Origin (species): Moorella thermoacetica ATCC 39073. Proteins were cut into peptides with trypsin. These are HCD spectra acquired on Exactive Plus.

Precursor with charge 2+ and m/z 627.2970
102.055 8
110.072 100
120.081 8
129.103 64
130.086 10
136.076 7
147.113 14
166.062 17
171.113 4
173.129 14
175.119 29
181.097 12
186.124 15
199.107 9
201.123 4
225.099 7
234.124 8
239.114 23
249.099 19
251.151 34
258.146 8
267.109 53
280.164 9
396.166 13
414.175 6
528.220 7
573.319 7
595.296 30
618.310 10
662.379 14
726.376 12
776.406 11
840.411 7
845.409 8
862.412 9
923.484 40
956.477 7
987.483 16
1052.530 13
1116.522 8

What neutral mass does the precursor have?
1252.579 Da, where the mass equals 2 times (m/z − 1.00728).

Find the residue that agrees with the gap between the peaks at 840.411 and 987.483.
Gap 147.072: phenylalanine (F), residue mass 147.068.

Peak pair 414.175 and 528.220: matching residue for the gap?
The two peaks differ by 114.045; this matches asparagine (N), residue mass 114.043.

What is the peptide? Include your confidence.
  HEFNPM(+15.99)LGHR, probability 99%

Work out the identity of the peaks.
110.07 → imm(H)
267.11 → b2
923.48 → y8-CH4SO
595.30 → parent-CH4SO 2+
175.12 → y1
239.11 → a2
249.10 → b2-H2O
987.48 → y8
396.17 → b3-H2O
1052.53 → y9-CH4SO
726.38 → y6
120.08 → imm(F)
102.06 → imm(E)
1116.52 → y9
840.41 → y7
528.22 → b4
414.18 → b3
171.11 → LG internal

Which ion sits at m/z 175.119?
m/z 175.119 is due to y1, that is, the last residue (R), charge 1+.

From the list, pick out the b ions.
b2, b3 and b4.